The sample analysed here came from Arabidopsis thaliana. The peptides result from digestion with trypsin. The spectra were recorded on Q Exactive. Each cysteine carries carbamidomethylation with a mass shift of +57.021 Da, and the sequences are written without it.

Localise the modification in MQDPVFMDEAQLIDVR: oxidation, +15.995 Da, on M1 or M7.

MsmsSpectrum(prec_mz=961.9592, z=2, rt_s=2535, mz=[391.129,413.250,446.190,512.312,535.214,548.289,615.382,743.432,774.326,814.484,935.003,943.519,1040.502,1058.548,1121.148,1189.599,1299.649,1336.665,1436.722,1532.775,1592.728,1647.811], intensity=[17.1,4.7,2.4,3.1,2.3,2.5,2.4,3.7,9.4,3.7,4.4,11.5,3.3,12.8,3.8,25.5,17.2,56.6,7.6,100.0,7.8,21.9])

The site is M1: M[Oxidation]QDPVFMDEAQLIDVR. M1 accounts for y10 at 1189.599, y11 at 1336.665 and y13 at 1532.775, which M7 cannot do.

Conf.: very strong
Peak labels:
b3: 391.13
y5: 615.38
y6: 743.43
y7: 814.48
y8: 943.52
y9: 1058.55
y10: 1189.60
y11: 1336.67
y13: 1532.78
y14: 1647.81